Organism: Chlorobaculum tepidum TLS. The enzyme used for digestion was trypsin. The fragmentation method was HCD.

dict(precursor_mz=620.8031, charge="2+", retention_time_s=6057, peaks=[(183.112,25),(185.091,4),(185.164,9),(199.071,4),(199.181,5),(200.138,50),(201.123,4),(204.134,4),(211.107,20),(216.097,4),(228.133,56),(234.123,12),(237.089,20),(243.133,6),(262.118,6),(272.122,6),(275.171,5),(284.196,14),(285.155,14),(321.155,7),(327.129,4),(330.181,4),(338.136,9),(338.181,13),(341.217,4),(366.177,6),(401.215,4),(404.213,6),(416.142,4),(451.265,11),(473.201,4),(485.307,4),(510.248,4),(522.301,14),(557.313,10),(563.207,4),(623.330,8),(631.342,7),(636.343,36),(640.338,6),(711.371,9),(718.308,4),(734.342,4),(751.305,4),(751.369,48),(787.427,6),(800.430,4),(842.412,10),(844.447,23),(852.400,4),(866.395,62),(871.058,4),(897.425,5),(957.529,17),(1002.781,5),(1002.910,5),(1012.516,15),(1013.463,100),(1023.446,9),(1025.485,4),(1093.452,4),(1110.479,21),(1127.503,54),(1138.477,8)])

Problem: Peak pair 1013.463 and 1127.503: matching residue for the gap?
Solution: The residue mass of asparagine (N) is 114.043, which matches the gap of 114.040.

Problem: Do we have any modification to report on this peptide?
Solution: None.

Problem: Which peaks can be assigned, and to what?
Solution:
  338.181 y(2)
  451.265 y(3)
  522.301 y(4)
  636.343 y(5)
  751.369 y(6)
  866.395 y(7)
  1013.463 y(8)
  1127.503 y(9)
  228.133 b(2)
  321.155 y(2)-NH3
  734.342 y(6)-NH3
  1110.479 y(9)-NH3
  211.107 b(2)-NH3
  473.201 b(4)-NH3
  200.138 a(2)
  234.123 int(NF-CO)
  262.118 int(NF)
  416.142 int(DDNA)

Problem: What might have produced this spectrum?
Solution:
#1 INFDDNALYR (0.99)

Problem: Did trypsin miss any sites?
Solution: No.

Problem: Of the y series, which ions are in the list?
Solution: y2, y3, y4, y5, y6, y7, y8 and y9.